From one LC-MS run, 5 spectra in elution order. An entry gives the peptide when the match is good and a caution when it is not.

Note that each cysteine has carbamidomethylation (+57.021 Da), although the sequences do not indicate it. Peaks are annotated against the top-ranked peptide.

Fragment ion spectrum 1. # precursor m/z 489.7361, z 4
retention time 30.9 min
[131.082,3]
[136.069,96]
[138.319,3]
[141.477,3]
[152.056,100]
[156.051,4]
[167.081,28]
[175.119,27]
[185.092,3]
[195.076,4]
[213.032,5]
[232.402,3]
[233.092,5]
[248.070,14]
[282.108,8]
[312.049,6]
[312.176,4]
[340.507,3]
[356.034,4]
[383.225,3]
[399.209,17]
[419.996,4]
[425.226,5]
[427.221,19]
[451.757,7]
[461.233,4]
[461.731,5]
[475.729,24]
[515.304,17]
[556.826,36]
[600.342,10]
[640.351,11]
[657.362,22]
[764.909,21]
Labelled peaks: 175.119 (y1), 233.092 (b2-98), 383.225 (y6^2+), 451.757 (y7^2+), 515.304 (y4), 556.826 (y9^2+), 600.342 (y10^2+), 657.362 (y11^2+), 764.909 (y13^2+)
Putative IDs: {"YS(ph)PSQNSPIHHIPSRR": 0.98}
Modifications: phosphorylation on S2
Calculated monoisotopic mass: 1954.9163 Da
Protein match: Bcl-2-associated transcription factor 1 (BCLAF1, Q9NYF8)
Residues: 284-299
Protein's organism: Homo sapiens

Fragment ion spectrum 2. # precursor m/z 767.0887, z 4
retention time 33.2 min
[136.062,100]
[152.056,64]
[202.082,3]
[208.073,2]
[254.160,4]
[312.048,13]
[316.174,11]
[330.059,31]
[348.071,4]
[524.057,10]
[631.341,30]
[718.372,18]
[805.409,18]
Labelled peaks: no assignments
Putative IDs: unassigned

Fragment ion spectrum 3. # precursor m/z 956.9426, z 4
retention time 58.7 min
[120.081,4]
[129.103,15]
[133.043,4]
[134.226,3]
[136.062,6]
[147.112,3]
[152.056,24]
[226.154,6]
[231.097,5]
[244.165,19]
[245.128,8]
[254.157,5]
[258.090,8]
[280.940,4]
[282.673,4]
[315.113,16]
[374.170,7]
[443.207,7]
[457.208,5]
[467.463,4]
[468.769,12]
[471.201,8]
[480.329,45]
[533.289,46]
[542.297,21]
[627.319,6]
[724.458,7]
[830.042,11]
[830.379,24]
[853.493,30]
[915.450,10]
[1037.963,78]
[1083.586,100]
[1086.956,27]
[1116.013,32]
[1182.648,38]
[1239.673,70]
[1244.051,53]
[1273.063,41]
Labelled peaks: 120.081 (immonium F), 129.103 (y1-18), 133.043 (immonium C(cam)), 147.112 (y1), 226.154 (y2-18), 231.097 (internal-ET), 244.165 (y2), 245.128 (internal-PF), 254.157 (b2), 258.090 (internal-PC), 315.113 (internal-GPC), 374.170 (internal-PFE), 468.769 (b8-18^2+), 471.201 (internal-PCGVG), 480.329 (b4), 533.289 (b9-18^2+), 542.297 (b9^2+), 627.319 (y6-98), 724.458 (b6), 853.493 (b7), 1037.963 (y21-98^2+), 1083.586 (b9), 1086.956 (y21^2+), 1116.013 (y23-98^2+), 1182.648 (b10), 1239.673 (b11), 1273.063 (y26-98^2+)
Putative IDs: {"RPLLPFETEVGPCGVGEASLDKADSEGSNSGGT(ph)WPK": 0.40, "RPLLPFETEVGPCGVGEASLDKADSEGSNS(ph)GGTWPK": 0.20, "RPLLPFETEVGPCGVGEASLDKADSEGS(ph)NSGGTWPK": 0.15, "RPLLPFETEVGPCGVGEASLDKADS(ph)EGSNSGGTWPK": 0.10}
The site of the modification is ambiguous.
Protein match: Disks large homolog 5 (DLG5, Q8TDM6)
Residues: 914-949
Protein's organism: Homo sapiens

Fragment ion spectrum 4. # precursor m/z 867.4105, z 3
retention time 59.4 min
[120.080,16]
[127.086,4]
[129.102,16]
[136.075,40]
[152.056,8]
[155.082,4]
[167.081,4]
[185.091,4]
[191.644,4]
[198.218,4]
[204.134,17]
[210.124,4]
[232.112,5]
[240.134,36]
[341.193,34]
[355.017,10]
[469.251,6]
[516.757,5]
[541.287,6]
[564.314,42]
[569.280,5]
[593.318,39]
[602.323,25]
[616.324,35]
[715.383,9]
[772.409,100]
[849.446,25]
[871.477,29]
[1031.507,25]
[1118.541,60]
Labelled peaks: 120.080 (immonium F), 127.086 (internal-GP-28), 129.102 (y1-18), 136.075 (immonium Y), 155.082 (internal-GP), 204.134 (y2), 240.134 (b2-98), 341.193 (y3), 469.251 (y4), 564.314 (b6-98), 616.324 (y5), 715.383 (y6), 772.409 (y7), 849.446 (b9-98), 871.477 (y8), 1031.507 (y9), 1118.541 (y10)
Putative IDs: {"(ac)-S(ph)KGPAVGIDLGTTYSCVGVFQHGK": 0.85, "(ac)-SKGPAVGIDLGT(ph)TYSCVGVFQHGK": 0.10}
The site of the modification is ambiguous.
Modifications: acetylation on the N-terminus and phosphorylation on S1
Calculated monoisotopic mass: 2599.2142 Da
Protein match: Heat shock cognate 71 kDa protein (HSPA8, P11142)
Residues: 2-25
Protein's organism: Homo sapiens

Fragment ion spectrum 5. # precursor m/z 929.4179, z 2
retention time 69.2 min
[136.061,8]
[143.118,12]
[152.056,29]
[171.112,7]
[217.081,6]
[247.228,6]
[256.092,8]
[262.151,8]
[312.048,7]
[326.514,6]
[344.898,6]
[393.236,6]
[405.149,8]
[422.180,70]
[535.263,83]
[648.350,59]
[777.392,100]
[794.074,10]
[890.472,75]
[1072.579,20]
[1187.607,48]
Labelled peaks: 143.118 (a2), 171.112 (b2), 217.081 (internal-TD), 262.151 (y2), 405.149 (y3-17), 422.180 (y3), 535.263 (y4), 648.350 (y5), 777.392 (y6), 890.472 (y7), 1072.579 (y9-98), 1187.607 (y10-98)
Putative IDs: {"GLGTDEDS(ph)LIEIICSR": 0.99}
Modifications: phosphorylation on S8
Calculated monoisotopic mass: 1856.8227 Da

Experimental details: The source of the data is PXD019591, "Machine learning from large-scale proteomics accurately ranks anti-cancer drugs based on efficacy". organism=Homo sapiens. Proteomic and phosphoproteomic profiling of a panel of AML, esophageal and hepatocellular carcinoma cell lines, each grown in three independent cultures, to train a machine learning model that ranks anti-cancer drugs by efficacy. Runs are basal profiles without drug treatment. Experimental condition: material: cancer cell line. Proteins were digested with trypsin. Analysis was carried out on Q Exactive Plus.